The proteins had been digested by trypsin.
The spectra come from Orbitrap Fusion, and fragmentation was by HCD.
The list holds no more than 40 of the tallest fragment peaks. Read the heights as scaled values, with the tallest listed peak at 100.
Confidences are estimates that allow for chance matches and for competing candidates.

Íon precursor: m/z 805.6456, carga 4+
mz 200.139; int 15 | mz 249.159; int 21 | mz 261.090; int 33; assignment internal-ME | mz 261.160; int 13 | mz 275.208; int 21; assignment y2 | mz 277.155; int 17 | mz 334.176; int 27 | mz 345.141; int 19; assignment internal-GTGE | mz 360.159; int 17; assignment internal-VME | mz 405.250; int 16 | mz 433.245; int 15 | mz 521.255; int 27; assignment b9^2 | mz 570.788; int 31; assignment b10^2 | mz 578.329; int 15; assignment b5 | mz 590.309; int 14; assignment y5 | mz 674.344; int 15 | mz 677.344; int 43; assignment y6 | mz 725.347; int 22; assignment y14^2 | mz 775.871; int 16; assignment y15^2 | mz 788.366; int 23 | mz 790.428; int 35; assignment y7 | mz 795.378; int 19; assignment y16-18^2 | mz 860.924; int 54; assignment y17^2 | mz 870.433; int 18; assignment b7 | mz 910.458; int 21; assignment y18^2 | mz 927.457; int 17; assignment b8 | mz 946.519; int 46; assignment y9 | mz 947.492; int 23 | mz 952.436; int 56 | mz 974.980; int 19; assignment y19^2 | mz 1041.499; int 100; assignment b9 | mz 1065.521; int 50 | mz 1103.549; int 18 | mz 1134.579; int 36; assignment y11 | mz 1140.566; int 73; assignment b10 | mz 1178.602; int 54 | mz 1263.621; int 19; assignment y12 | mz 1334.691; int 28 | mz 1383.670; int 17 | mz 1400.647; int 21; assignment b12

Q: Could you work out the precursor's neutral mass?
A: 3218.553 Da; that is (m/z − 1.00728) times 4.

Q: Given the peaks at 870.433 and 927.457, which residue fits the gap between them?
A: The gap equals 57.024 and corresponds to glycine (G), which has a residue mass of 57.021.

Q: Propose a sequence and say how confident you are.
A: VLVHEYEGNVMEVIGTGEEGMGVISEADKK
Probability: 99%
Close rivals: none in contention

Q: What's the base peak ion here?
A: The peak at m/z 1041.499 belongs to b9, i.e. the first 9 residues (VLVHEYEGN), charge 1+.

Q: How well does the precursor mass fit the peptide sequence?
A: Using the theoretical m/z of 805.6442, one obtains an error of +1.8 ppm.

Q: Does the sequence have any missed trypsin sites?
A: 1 found, after K29.